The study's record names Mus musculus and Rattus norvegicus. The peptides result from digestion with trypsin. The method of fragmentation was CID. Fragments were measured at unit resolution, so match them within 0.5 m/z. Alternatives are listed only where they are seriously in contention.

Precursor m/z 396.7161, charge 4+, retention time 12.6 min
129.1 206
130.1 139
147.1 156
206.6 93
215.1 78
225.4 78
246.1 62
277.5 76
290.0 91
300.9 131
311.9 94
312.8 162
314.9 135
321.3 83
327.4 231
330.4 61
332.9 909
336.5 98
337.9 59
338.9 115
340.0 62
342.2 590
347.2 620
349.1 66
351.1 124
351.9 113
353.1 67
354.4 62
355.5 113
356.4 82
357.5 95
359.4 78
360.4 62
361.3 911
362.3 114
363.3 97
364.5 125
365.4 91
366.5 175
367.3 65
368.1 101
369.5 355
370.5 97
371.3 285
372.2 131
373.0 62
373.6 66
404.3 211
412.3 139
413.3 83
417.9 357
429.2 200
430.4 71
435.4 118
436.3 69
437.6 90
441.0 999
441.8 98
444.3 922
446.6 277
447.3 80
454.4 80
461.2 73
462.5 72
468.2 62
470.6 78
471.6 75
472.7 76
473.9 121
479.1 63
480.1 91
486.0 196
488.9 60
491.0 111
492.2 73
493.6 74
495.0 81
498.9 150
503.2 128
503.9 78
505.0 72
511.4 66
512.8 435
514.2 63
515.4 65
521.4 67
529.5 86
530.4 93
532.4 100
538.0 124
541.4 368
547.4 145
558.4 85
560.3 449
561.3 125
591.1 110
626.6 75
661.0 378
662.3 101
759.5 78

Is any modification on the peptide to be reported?
No, there is none to report.

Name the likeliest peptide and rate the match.
- RRHENPPHGVASVK | firm

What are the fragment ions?
129.1 = a1 or y1-H2O, 147.1 = y1, 246.1 = y2, 332.9 = y3, 342.2 = b8 3+, 347.2 = b5 2+, 349.1 = y7 2+, 361.3 = b9 3+, 404.3 = y4, 417.9 = b11 3+, 444.3 = b7 2+, 503.2 = y5 or y10 2+, 512.8 = b8 2+, 541.4 = b9 2+, 560.3 = y6, 561.3 = y6 isotope, 591.1 = b10 2+, 661.0 = b12-H2O 2+